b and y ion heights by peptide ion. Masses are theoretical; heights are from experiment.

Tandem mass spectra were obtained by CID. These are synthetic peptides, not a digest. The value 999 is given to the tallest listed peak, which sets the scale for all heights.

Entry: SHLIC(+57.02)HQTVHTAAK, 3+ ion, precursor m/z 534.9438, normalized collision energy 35
218.150  14 "y2+"
225.098  214 "b2+"
226.137  20 "b4++"
264.150  5 "y5++"
289.187  6 "y3+"
306.152  1 "b5++"
313.685  1 "y6++"
338.182  128 "b3+"
364.208  4 "y7++"
374.682  35 "b6++"
390.235  26 "y4+"
428.238  36 "y8++"
438.711  148 "b7++"
451.266  26 "b4+"
489.235  49 "b8++"
496.767  70 "y9++"
527.294  51 "y5+"
576.783  57 "y10++"
607.298  42 "b10++"
611.297  19 "b5+"
626.362  68 "y6+"
633.325  285 "y11++"
657.822  32 "b11++"
689.867  999 "y12++"
693.341  75 "b12++"
727.410  159 "y7+"
728.859  149 "b13++"
748.356  65 "b6+"
758.396  3 "y13++"
855.468  41 "y8+"
876.414  4 "b7+"
977.462  3 "b8+"
992.527  7 "y9+"
1076.531  7 "b9+"
1152.558  4 "y10+"

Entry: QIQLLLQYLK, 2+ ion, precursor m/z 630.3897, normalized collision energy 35
242.150  41 "b2+"
260.197  53 "y2+"
370.208  67 "b3+"
389.247  18 "y6++"
423.260  66 "y3+"
483.293  106 "b4+"
509.818  129 "y8++"
551.319  211 "y4+"
566.360  80 "y9++"
596.377  106 "b5+"
664.403  999 "y5+"
709.461  49 "b6+"
777.487  188 "y6+"
837.519  30 "b7+"
890.571  95 "y7+"
1000.583  45 "b8+"
1018.630  193 "y8+"
1113.667  49 "b9+"
1131.714  20 "y9+"

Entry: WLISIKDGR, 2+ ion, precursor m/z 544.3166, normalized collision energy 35
175.119  15 "y1+"
232.140  890 "y2+"
238.135  8 "y4++"
294.677  13 "y5++"
300.171  481 "b2+"
338.193  46 "y6++"
347.167  125 "y3+"
371.237  1 "b6++"
394.735  557 "y7++"
413.255  110 "b3+"
428.750  3 "b7++"
451.277  161 "y8++"
457.261  9 "b8++"
475.262  268 "y4+"
500.287  71 "b4+"
588.346  158 "y5+"
613.371  40 "b5+"
675.378  812 "y6+"
741.466  16 "b6+"
788.462  878 "y7+"
856.493  999 "b7+"
901.547  50 "y8+"
913.514  19 "b8+"

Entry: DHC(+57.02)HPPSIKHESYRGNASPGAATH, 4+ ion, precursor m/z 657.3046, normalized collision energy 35
200.103  1 "y4++"
207.066  9 "b3++"
248.768  11 "b6+++"
253.093  125 "b2+"
257.124  42 "y2+"
277.140  26 "y6++"
315.473  20 "b8+++"
324.121  7 "b5++"
328.162  20 "y3+"
346.841  6 "y11+++"
356.175  22 "y8++"
358.171  10 "b9+++"
399.199  8 "y4+"
401.195  11 "y12+++"
403.858  2 "b10+++"
413.124  96 "b3+"
413.196  96 "y9++"
416.164  19 "b7++"
446.872  6 "b11+++"
456.220  28 "y5+"
472.706  14 "b8++"
473.220  11 "y14+++"
518.906  705 "y15+++"
530.237  10 "b13+++"
536.753  82 "b9++"
550.183  163 "b4+"
553.273  117 "y6+"
561.605  71 "y16+++"
582.271  31 "b14+++"
599.299  152 "y17+++"
601.278  53 "b15+++"
601.289  53 "y12++"
605.283  69 "b10++"
628.310  177 "y18+++"
639.292  219 "b16+++"
640.305  43 "y7+"
644.805  316 "y13++"
660.661  12 "y19+++"
662.971  10 "b17+++"
669.804  54 "b11++"
691.982  112 "b18+++"
693.012  999 "y20+++"
709.326  253 "y14++"
711.342  30 "y8+"
713.320  29 "b12++"
724.333  35 "b19+++"
738.698  331 "y21+++"
743.340  93 "b20+++"
744.288  27 "b6+"
767.019  186 "b21+++"
777.856  444 "y15++"
792.042  446 "y22+++"
794.852  45 "b13++"
837.728  21 "y23+++"
841.903  44 "y16++"
872.902  6 "b14++"
882.406  11 "y10+"
898.445  76 "y17++"
901.413  52 "b15++"
941.961  27 "y18++"
944.404  86 "b8+"
958.434  25 "b16++"
990.488  47 "y19++"
1037.469  57 "b18++"
1039.014  73 "y20++"
1072.499  114 "b9+"
1107.544  1 "y21++"
1114.506  11 "b20++"
1150.025  27 "b21++"
1185.543  28 "b22++"
1187.559  6 "y22++"
1288.603  6 "y13+"
1417.646  3 "y14+"
1554.704  1 "y15+"

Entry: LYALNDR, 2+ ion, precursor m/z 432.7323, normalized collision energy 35
175.119  9 "y1+"
277.155  372 "b2+"
290.146  8 "y2+"
294.659  7 "y5++"
348.192  123 "b3+"
376.190  20 "y6++"
404.189  96 "y3+"
461.276  27 "b4+"
517.273  149 "y4+"
575.319  4 "b5+"
588.310  999 "y5+"
690.346  6 "b6+"
751.373  57 "y6+"

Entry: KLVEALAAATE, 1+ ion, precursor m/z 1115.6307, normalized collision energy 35
320.145  1 "y3+"
341.255  7 "b3+"
391.182  1 "y4+"
462.219  3 "y5+"
470.297  17 "b4+"
541.334  43 "b5+"
575.304  2 "y6+"
646.341  6 "y7+"
654.419  130 "b6+"
725.456  285 "b7+"
775.383  6 "y8+"
796.493  574 "b8+"
867.530  999 "b9+"
874.452  5 "y9+"
968.578  680 "b10+"
987.536  3 "y10+"

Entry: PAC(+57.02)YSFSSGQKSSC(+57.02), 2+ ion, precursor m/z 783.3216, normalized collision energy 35
266.081  129 "y2+"
329.128  390 "b3+"
353.113  84 "y3+"
377.163  18 "y7++"
481.208  421 "y4+"
492.191  242 "b4+"
494.214  10 "y9++"
579.223  223 "b5+"
607.269  40 "b11++"
609.266  137 "y5+"
619.261  33 "y11++"
650.785  304 "b12++"
666.288  558 "y6+"
694.301  391 "b13++"
699.277  340 "y12++"
726.292  274 "b6+"
734.795  156 "y13++"
753.320  835 "y7+"
813.324  149 "b7+"
840.352  999 "y8+"
900.356  95 "b8+"
957.377  47 "b9+"
987.420  708 "y9+"
1074.452  923 "y10+"
1085.436  300 "b10+"
1213.531  428 "b11+"
1237.515  480 "y11+"
1300.563  217 "b12+"
1387.595  259 "b13+"
1397.546  331 "y12+"
1468.583  76 "y13+"

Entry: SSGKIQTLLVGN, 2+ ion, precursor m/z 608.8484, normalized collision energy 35
175.071  6 "b2+"
190.082  201 "y2+"
232.093  5 "b3+"
289.151  355 "y3+"
301.169  3 "b6++"
360.188  163 "b4+"
402.235  536 "y4+"
408.235  33 "b8++"
464.777  307 "b9++"
473.272  128 "b5+"
493.306  65 "y9++"
514.311  939 "b10++"
515.319  203 "y5+"
521.816  50 "y10++"
542.822  464 "b11++"
565.332  35 "y11++"
601.330  508 "b6+"
616.366  99 "y6+"
702.378  150 "b7+"
744.425  84 "y7+"
815.462  838 "b8+"
857.509  78 "y8+"
928.546  999 "b9+"
985.604  10 "y9+"
1027.615  855 "b10+"
1042.625  40 "y10+"
1084.636  185 "b11+"

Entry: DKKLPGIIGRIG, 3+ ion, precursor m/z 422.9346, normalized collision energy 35
173.116  14 "y3++"
189.123  142 "y2+"
243.158  22 "b4++"
244.129  28 "b2+"
258.169  287 "y5++"
291.684  45 "b5++"
314.711  29 "y6++"
320.195  94 "b6++"
343.221  12 "y7++"
345.224  54 "y3+"
372.224  45 "b3+"
376.737  520 "b7++"
391.748  145 "y8++"
402.246  999 "y4+"
433.279  94 "b8++"
448.290  29 "y9++"
485.308  77 "b4+"
512.337  180 "y10++"
515.330  975 "y5+"
576.385  98 "y11++"
582.361  22 "b5+"
596.382  32 "b11++"
628.414  54 "y6+"
639.382  67 "b6+"
685.436  55 "y7+"
752.466  143 "b7+"
782.488  22 "y8+"
895.572  4 "y9+"
1078.673  1 "b10+"

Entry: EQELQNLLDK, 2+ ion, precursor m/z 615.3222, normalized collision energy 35
258.108  66 "b2+"
262.140  391 "y2+"
365.708  29 "y6++"
375.224  319 "y3+"
387.151  68 "b3+"
422.250  23 "y7++"
486.772  112 "y8++"
488.308  267 "y4+"
500.235  86 "b4+"
602.351  940 "y5+"
628.294  48 "b5+"
730.409  999 "y6+"
742.337  54 "b6+"
843.493  397 "y7+"
855.421  73 "b7+"
968.505  123 "b8+"
972.536  327 "y8+"
1083.532  635 "b9+"
1100.595  17 "y9+"

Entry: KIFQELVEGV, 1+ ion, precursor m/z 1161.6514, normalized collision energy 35
389.255  16 "b3+"
403.219  1 "y4+"
516.303  8 "y5+"
517.313  24 "b4+"
645.345  10 "y6+"
646.356  92 "b5+"
759.440  232 "b6+"
773.404  19 "y7+"
858.508  848 "b7+"
920.472  24 "y8+"
987.551  999 "b8+"
1033.556  4 "y9+"
1044.572  303 "b9+"